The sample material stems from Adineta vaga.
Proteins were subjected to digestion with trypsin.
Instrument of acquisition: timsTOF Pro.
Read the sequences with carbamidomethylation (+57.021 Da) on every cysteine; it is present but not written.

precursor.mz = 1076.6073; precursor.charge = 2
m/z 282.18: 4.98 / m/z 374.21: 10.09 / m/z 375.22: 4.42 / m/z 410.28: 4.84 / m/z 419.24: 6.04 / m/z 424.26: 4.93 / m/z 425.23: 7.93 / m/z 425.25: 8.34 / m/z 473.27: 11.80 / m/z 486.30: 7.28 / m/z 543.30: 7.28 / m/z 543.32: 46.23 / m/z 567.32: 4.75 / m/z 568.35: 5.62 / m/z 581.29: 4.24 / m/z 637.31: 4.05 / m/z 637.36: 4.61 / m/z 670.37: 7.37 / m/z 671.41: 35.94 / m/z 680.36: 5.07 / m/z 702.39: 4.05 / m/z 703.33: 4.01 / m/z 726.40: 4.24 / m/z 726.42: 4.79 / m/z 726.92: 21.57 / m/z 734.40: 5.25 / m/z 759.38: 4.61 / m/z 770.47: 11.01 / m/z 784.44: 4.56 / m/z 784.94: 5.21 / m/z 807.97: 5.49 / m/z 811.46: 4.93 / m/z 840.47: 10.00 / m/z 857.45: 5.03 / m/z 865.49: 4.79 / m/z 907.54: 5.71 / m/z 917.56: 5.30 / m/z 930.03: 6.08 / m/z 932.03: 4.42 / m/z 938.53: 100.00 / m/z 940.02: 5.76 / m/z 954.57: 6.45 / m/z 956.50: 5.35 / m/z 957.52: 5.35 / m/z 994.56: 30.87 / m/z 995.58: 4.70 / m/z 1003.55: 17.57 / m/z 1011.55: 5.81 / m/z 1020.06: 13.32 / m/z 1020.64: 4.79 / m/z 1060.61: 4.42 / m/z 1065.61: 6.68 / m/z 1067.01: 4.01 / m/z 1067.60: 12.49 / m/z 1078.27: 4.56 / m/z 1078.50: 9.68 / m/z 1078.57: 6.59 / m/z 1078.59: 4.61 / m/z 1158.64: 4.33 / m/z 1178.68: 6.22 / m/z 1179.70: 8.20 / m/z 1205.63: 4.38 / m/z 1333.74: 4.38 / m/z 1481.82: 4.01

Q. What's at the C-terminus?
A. That is lysine (K).

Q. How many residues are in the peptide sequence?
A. 20 amino acid residues.

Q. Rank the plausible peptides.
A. IYPVLDSSVLASHVKPALDK
Certainty: very strong

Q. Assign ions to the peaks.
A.
- y3, 375.22
- y5, 543.32
- y6, 671.41
- y7, 770.47
- y8, 907.54
- y9, 994.56
- y10, 1065.61
- y11, 1178.68
- y14++, 726.42
- y16++, 840.47
- y18++, 938.53
- y19++, 1020.06
- b3, 374.21
- b4, 473.27
- b11, 1158.64
- b14, 1481.82
- b19++, 1003.55
- y18-NH3++, 930.03
- y19-NH3++, 1011.55
- b5-H2O, 568.35
- b8-H2O, 857.45
- b9-H2O, 956.50
- precursor-H2O++, 1067.60
- int. KPAL, 410.28